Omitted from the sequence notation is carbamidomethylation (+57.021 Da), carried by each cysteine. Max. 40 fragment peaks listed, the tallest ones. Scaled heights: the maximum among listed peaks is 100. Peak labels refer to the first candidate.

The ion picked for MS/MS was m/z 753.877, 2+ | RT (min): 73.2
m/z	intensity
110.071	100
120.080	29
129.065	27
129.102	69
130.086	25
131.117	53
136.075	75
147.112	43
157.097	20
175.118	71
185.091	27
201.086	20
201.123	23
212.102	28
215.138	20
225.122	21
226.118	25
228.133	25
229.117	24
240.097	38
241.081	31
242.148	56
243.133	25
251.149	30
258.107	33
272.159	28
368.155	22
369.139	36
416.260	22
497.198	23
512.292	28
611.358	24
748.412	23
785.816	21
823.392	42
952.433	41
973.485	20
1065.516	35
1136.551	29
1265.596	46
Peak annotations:
m/z 175.118: y1+ +R
m/z 416.260: y3+ +LQ
m/z 823.392: y6+ +YED
m/z 952.433: y7+ +E
m/z 1065.516: y8+ +I
m/z 1136.551: y9+ +A
m/z 1265.596: y10+ +E
m/z 242.148: b2+ +LQ
m/z 225.122: b2-NH3+
m/z 136.075: imm. Y
Match: LQEAIEYEDLQR (0.99)
Theoretical neutral mass: 1505.7362 Da; Matched intensity: 32%; From protein: General transcription factor IIH subunit 1 (GTF2H1, A0A671WR13); Residues: 356-367; Measured neutral mass: 1505.739 Da; Stretches of unproven order: L1-Q2, Y7-D9, L10-Q11

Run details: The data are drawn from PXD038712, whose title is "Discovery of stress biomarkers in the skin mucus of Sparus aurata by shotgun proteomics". The sample was prepared from Sparus aurata. Experimental condition: material: skin mucus; treatment: repeated net-handling. Peptides were generated by digestion with trypsin. Data were collected on Q Exactive.